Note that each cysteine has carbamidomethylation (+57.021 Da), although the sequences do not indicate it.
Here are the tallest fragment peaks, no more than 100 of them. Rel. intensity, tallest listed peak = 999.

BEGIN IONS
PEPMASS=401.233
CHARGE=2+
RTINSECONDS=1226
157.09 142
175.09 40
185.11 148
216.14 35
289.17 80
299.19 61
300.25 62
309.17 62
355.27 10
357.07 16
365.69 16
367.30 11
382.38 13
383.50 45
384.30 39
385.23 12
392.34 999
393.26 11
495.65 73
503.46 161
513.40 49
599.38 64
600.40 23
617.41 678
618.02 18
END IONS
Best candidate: ALNTLNR
Conf.: 0.99
Alternatives: none
PTMs: none
Theoretical neutral mass: 800.4505 Da
Cleavages seen: 4 of 6
Protein match: Flagellin (hag, P02968)
Position in protein: 9-15
Species: Bacillus subtilis
Neutral mass: 800.451 Da
Residues whose order the peaks leave open: A1-L2, T4-L5
Marked peaks: 157.09 -> y1-H2O+ or a2+, 175.09 -> y1+, 185.11 -> b2+, 289.17 -> y2+, 299.19 -> b3+, 300.25 -> y5-H2O++, 309.17 -> y5++, 392.34 -> parent-H2O++, 503.46 -> y4+, 513.40 -> b5+, 617.41 -> y5+

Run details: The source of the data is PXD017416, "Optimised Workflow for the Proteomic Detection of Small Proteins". Species of origin: Bacillus subtilis subsp. subtilis str. 168. Sample details: strain: 168 trp+; material: cells; extract: trypsin digest; method: LTQ Orbitrap Elite, CID. Proteins were digested with trypsin. Fragmentation method: CID. The fragment scans are low resolution (about ±0.5 m/z).